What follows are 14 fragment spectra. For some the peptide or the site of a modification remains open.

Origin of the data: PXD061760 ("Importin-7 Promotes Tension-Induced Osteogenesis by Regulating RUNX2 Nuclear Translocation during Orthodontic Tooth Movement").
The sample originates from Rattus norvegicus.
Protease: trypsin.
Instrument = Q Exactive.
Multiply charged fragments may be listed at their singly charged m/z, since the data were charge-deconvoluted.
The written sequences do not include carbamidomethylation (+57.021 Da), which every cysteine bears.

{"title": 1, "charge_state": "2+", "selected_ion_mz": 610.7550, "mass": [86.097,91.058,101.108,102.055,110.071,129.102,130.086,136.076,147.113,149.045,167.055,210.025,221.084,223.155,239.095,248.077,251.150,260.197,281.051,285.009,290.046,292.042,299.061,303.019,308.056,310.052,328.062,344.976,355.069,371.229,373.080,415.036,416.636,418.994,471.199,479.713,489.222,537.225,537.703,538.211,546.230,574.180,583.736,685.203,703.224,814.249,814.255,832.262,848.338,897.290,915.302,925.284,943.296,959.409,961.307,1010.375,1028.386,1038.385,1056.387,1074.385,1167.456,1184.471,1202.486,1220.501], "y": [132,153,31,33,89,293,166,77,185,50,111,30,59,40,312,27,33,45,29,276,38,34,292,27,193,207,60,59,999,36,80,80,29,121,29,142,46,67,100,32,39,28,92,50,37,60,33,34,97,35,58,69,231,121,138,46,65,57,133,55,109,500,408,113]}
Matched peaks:
147.113,y1 +K
260.197,y2 +I
546.230,y8++
574.180,b4
703.224,b5 +E
832.262,b6 +E
416.636,b6++
961.307,b7 +E
1074.385,b8 +I
537.703,b8++
129.102,y1-H2O
130.086,y1-NH3
371.229,y3-H2O
537.225,y8-H2O++
685.203,b5-H2O
814.255,b6-H2O
943.296,b7-H2O
1056.387,b8-H2O
102.055,a1
1220.501,parent
86.097,L/I immonium
101.108,K immonium
136.076,Y immonium
Proposed sequence: EDKYEEEIK with a calcium ion in place of two protons (+37.947 Da) (unlocalised)
Match confidence: 90%

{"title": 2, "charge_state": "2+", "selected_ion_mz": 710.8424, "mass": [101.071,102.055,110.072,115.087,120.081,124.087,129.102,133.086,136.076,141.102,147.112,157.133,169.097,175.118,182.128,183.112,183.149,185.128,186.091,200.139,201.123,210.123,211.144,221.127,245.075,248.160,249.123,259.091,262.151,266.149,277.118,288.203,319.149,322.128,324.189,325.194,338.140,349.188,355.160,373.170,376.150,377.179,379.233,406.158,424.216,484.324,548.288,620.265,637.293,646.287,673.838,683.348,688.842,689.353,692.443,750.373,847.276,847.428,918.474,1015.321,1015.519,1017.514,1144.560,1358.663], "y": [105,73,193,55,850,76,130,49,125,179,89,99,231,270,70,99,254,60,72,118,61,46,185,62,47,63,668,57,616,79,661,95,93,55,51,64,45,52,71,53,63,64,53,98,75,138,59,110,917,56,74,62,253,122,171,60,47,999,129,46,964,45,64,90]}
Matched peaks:
175.118,y1 +R
262.151,y2 +S
377.179,y3 +D
637.293,y5 +PY
750.373,y6 +L
847.428,y7 +P
424.216,y7++
918.474,y8 +A
1015.519,y9 +P
1144.560,y10 +E
277.118,b2 +FE
406.158,b3 +E
620.265,y5-NH3
249.123,a2
141.102,PA-CO internal
169.097,PA internal
183.149,PL-CO internal
211.144,PL internal
259.091,EE internal
266.149,PAP internal
376.150,PYD internal
379.233,PAPL internal
102.055,E immonium
120.081,F immonium
136.076,Y immonium
Proposed sequence: FEEPAPLPYDSR
Match confidence: 99%
Share of listed intensity explained: 71%
Order not shown by the fragments: F1-E2, P8-Y9

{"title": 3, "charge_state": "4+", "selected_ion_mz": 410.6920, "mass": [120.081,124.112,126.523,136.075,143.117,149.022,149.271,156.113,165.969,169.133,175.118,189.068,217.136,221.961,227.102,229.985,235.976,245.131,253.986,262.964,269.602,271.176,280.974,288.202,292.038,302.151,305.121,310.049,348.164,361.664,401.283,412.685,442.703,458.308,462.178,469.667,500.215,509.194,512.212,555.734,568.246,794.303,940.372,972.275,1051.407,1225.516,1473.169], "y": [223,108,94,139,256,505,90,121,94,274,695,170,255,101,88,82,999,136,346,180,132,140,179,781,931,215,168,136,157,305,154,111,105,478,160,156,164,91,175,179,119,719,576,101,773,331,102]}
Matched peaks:
175.118,y1 +R
288.202,y2 +L
401.283,y3 +L
458.308,y4 +G
500.215,y8++
1225.516,y10 +PE
245.131,b2 +IM
302.151,b3 +G
794.303,b7
1051.407,b9 +EQ
271.176,y2-NH3
555.734,y9-H2O++
217.136,a2
Proposed sequence: IMGIPEDEQMGLLR with a calcium ion in place of two protons (+37.947 Da) (unlocalised)
Match confidence: 90%

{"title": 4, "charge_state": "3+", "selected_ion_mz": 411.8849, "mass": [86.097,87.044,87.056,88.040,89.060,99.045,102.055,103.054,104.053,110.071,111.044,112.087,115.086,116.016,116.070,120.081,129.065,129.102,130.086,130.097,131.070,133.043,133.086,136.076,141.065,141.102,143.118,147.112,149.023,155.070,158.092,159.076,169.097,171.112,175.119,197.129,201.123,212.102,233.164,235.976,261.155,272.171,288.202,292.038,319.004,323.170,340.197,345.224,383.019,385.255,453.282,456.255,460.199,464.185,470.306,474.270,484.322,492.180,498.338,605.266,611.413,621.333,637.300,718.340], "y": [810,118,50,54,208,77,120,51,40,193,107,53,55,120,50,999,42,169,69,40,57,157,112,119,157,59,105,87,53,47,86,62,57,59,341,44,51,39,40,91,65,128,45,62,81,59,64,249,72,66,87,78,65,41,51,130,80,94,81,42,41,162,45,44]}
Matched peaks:
175.119,y1 +R
288.202,y2 +L
345.224,y3 +G
474.270,y4 +E
621.333,y5 +F
340.197,b3 +[+26.0157]-KGQ
453.282,b4 +L
158.092,y1-NH3
456.255,y4-H2O
323.170,b3-NH3
143.118,GL-CO internal
171.112,GL internal
86.097,L/I immonium
102.055,E immonium
112.087,R-NH3 immonium
120.081,F immonium
133.043,C(cam) immonium
Proposed sequence: [+26.0157]-KGQLCFEGLR
Match confidence: 25%

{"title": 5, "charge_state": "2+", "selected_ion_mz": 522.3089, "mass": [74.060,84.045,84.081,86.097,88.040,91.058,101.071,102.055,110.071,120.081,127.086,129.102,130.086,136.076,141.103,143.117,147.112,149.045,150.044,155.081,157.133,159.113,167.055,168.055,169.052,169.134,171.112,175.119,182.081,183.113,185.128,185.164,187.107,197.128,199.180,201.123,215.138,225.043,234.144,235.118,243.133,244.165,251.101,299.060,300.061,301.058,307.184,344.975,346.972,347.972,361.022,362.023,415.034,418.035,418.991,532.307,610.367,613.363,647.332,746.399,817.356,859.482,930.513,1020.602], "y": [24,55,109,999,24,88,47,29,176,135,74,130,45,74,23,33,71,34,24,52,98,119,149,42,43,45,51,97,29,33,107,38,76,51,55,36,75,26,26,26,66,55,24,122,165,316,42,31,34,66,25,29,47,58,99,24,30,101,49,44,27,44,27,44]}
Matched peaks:
147.112,y1 +K
234.144,y2 +S
532.307,y5 +NLA
647.332,y6 +D
746.399,y7 +V
859.482,y8 +L
930.513,y9 +A
185.128,b2 +IA
129.102,y1-H2O
130.086,y1-NH3
157.133,a2
84.081,K-NH3 immonium
86.097,L/I immonium
88.040,D immonium
Proposed sequence: IALVDNLASK
Match confidence: 95%
Share of listed intensity explained: 36%
Order not shown by the fragments: N6-A8

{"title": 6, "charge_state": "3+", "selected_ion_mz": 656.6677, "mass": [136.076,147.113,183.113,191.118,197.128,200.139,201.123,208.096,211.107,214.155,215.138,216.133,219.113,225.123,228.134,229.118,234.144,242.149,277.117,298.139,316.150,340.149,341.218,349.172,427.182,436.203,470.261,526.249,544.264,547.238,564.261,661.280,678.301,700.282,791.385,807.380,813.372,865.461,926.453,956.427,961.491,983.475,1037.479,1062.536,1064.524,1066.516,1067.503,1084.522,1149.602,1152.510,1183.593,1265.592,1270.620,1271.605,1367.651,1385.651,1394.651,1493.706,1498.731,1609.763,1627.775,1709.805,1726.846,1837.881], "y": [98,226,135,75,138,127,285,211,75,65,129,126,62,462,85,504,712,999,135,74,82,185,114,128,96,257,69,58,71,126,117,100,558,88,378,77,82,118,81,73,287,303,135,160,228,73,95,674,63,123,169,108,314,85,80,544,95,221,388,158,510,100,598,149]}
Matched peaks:
147.113,y1 +K
234.144,y2 +S
349.172,y3 +D
436.203,y4 +S
564.261,y5 +Q
678.301,y6 +N
791.385,y7 +L
961.491,y9 +GL
1062.536,y10 +T
1385.651,y13 +D[+21.9819]SV
1498.731,y14 +L
1627.775,y15 +E
1726.846,y16 +V
242.149,b2 +LQ
341.218,b3 +V
470.261,b4 +E
807.380,b7 +LD[+21.9819]S
1064.524,b10 +VTG
216.133,y2-H2O
547.238,y5-NH3
661.280,y6-NH3
1367.651,y13-H2O
1609.763,y15-H2O
1709.805,y16-NH3
1837.881,y17-NH3
225.123,b2-NH3
214.155,a2
183.113,VT-H2O internal
200.139,QV-CO internal
201.123,VT internal
211.107,VE-H2O internal
228.134,QV internal
229.118,VE internal
Proposed sequence: LQVELDSVTGLLNQSDSK with a sodium ion in place of a proton (+21.982 Da) (unlocalised)
Match confidence: 90%

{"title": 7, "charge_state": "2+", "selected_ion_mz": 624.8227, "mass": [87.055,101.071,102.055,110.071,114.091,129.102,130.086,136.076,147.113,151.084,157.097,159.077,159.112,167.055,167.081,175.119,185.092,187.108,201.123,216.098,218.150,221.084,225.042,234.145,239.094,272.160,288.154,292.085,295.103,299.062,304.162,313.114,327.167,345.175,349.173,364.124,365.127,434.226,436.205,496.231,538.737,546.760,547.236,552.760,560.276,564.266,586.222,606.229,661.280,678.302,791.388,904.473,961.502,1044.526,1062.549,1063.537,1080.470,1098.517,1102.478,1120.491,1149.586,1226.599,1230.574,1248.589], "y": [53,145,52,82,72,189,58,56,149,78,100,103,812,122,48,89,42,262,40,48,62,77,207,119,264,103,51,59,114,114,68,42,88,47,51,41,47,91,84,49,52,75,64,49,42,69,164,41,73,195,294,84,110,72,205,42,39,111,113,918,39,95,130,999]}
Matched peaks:
147.113,y1 +K
234.145,y2 +S
349.173,y3 +D
436.205,y4 +S
564.266,y5 +Q
678.302,y6 +N
791.388,y7 +L
904.473,y8 +L
961.502,y9 +G
1062.549,y10 +T
187.108,b2 +SV
288.154,b3 +T
345.175,b4 +G
129.102,y1-H2O
130.086,y1-NH3
547.236,y5-NH3
661.280,y6-NH3
1044.526,y10-H2O
327.167,b4-H2O
159.112,a2
272.160,TGL internal
87.055,N immonium
101.071,Q immonium
Proposed sequence: SVTGLLNQSDSK
Match confidence: 99%
Share of listed intensity explained: 40%
Order not shown by the fragments: S1-V2

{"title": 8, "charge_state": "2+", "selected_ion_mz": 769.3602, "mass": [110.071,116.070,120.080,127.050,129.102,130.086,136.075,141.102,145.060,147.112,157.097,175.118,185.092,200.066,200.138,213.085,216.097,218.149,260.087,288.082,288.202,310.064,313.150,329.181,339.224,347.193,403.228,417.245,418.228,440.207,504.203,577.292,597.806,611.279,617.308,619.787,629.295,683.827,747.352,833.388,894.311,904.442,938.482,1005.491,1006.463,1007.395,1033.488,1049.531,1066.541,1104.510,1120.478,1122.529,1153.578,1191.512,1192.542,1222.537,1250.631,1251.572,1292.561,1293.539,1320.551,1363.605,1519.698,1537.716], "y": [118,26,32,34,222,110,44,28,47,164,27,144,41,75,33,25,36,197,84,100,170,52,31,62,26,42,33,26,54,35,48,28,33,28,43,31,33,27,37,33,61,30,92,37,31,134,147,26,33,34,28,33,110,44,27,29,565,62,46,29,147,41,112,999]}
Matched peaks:
175.118,y1 +R
403.228,y3 +LD
617.308,b5
833.388,b7 +ES
Proposed sequence: KM[+15.9949]GRQESADDLDR at M+1
Match confidence: 55%

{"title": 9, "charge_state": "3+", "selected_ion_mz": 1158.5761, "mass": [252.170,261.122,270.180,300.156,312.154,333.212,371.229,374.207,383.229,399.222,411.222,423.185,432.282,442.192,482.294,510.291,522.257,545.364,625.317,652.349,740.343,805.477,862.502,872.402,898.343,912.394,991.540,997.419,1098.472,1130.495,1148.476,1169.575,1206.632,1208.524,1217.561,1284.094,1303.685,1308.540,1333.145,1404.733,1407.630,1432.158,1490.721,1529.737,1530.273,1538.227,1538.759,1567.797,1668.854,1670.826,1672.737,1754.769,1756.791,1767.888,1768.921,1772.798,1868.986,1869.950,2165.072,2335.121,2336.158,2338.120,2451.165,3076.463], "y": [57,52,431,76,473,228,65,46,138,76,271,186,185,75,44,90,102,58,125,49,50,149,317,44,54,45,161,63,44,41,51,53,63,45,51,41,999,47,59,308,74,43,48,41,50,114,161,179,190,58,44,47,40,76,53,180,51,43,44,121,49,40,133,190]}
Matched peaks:
333.212,y3 +SVK
432.282,y4 +V
545.364,y5 +I
805.477,y7 +PY
862.502,y8 +G
991.540,y9 +E
1206.632,y11 +SQ
1303.685,y12 +P
652.349,y12++
1404.733,y13 +T
1567.797,y14 +Y
1668.854,y15 +T
1767.888,y16 +V
1868.986,y17 +T
2336.158,y22
2451.165,y23 +N[+0.9840]
1333.145,y25++ +VD
1538.227,y29++
270.180,b3 +GLV
399.222,b4 +E
1217.561,y23-NH3++
1529.737,y29-NH3++
252.170,b3-H2O
371.229,a4
261.122,PY internal
312.154,PVD internal
374.207,PYI internal
411.222,PVDV internal
442.192,PSQE internal
510.291,PVDVV internal
625.317,PVDVVD internal
Proposed sequence: GLVEPVDVVDN[+0.9840]GDGTHTVTYTPSQEGPYIVSVK
Match confidence: 60%
Runners-up: GLVEPVDVVDNGDGTHTVTYTPSQEGPYIVSVK at M+1 15%
The 1 Da shift has two readings: isotope or deamidation.

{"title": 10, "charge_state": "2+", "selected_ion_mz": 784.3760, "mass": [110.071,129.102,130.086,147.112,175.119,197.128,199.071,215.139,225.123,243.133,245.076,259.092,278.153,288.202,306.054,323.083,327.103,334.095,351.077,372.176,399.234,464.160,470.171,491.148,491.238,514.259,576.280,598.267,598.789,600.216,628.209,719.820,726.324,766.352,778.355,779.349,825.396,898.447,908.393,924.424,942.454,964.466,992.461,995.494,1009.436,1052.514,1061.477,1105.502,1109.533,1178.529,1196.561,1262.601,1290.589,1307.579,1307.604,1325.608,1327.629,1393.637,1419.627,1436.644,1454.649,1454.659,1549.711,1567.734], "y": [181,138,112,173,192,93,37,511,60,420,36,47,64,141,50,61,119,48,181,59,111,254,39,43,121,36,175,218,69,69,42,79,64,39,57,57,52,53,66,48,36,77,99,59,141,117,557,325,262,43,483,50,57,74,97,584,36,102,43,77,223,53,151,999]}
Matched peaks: no assignments
Proposed sequence: unidentified

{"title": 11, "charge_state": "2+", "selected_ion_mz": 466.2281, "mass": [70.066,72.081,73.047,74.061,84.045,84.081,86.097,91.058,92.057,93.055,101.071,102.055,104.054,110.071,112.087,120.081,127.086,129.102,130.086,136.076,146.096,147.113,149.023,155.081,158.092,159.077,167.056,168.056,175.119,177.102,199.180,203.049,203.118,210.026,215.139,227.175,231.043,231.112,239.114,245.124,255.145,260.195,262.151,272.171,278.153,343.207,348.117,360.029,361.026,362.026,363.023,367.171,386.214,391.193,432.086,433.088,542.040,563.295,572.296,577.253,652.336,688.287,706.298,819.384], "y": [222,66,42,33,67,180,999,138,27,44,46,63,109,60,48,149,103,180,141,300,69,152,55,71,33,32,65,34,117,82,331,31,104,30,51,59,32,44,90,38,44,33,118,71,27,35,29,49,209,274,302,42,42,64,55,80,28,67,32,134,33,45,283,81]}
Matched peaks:
175.119,y1 +R
262.151,y2 +S
391.193,y3 +E
215.139,b2 +TI
158.092,y1-NH3
245.124,y2-NH3
74.061,a1
70.066,P immonium
84.045,E-H2O immonium
86.097,L/I immonium
102.055,E immonium
112.087,R-NH3 immonium
Proposed sequence: TIDPNESR
Match confidence: 35%
Runners-up: KPEEDSAR 15%
More than one sequence is compatible with the scan.

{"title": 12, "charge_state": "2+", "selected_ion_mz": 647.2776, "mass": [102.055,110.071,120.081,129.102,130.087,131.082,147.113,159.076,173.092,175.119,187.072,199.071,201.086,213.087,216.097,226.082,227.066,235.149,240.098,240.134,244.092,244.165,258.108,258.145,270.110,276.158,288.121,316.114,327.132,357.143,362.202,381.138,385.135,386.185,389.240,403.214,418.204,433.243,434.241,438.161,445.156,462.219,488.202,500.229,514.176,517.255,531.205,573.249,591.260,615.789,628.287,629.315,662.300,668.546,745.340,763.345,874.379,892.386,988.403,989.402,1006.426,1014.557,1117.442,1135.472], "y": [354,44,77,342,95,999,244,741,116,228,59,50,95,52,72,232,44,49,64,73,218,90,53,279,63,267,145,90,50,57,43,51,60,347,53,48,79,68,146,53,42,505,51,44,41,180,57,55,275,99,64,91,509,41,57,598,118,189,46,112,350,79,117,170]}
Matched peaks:
147.113,y1 +K
276.158,y2 +E
462.219,y4 +GE
591.260,y5 +E
662.300,y6 +A
763.345,y7 +T
892.386,y8 +E
1006.426,y9 +N
1135.472,y10 +E
159.076,b2 +SA
288.121,b3 +E
531.205,b5 +NE
129.102,y1-H2O
130.087,y1-NH3
258.145,y2-H2O
573.249,y5-H2O
745.340,y7-H2O
874.379,y8-H2O
989.402,y9-NH3
270.110,b3-H2O
385.135,b4-NH3
514.176,b5-NH3
131.082,a2
173.092,TA internal
187.072,EG internal
201.086,AE internal
216.097,EN-CO internal
226.082,EN-H2O internal
240.098,AEG-H2O internal
244.092,EN internal
258.108,AEG internal
316.114,EGE internal
445.156,EGEE internal
102.055,E immonium
Proposed sequence: SAENETAEGEEK
Match confidence: 99%
Share of listed intensity explained: 75%
Order not shown by the fragments: S1-A2, G9-E10

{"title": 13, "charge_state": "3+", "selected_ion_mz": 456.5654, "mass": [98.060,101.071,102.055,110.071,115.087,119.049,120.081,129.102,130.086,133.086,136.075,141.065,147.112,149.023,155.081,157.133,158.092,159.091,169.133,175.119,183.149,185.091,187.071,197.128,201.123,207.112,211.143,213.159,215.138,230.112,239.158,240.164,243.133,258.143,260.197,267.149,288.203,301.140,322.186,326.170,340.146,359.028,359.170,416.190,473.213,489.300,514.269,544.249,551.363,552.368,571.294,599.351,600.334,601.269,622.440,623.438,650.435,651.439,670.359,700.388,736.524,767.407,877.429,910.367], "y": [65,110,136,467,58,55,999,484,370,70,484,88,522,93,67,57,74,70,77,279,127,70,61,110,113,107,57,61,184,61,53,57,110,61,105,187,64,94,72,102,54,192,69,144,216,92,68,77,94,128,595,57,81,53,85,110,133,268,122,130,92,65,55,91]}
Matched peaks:
175.119,y1 +R
514.269,y5
571.294,y6 +G
670.359,y7 +V
767.407,y8 +P
359.170,b3 +[+26.0157]-FGQ
416.190,b4 +G
473.213,b5 +G
544.249,b6 +A
601.269,b7 +G
158.092,y1-NH3
101.071,Q immonium
120.081,F immonium
Proposed sequence: [+26.0157]-FGQGGAGPVGGQGPR
Match confidence: 85%
Share of listed intensity explained: 30%
Order not shown by the fragments: F1-Q3, G11-P14

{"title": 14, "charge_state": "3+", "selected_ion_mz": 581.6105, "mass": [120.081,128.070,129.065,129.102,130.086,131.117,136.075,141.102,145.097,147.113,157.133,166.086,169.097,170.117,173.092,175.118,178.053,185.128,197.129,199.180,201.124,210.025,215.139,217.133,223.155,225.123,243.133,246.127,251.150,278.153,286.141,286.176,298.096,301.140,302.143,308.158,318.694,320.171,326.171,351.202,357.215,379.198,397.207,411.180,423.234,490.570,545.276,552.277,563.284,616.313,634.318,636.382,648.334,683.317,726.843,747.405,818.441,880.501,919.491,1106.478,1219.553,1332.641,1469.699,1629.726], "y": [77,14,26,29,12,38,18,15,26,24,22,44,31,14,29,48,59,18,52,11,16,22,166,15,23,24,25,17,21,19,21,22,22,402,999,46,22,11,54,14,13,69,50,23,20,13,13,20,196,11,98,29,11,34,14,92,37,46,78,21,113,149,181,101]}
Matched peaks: no assignments
Proposed sequence: none found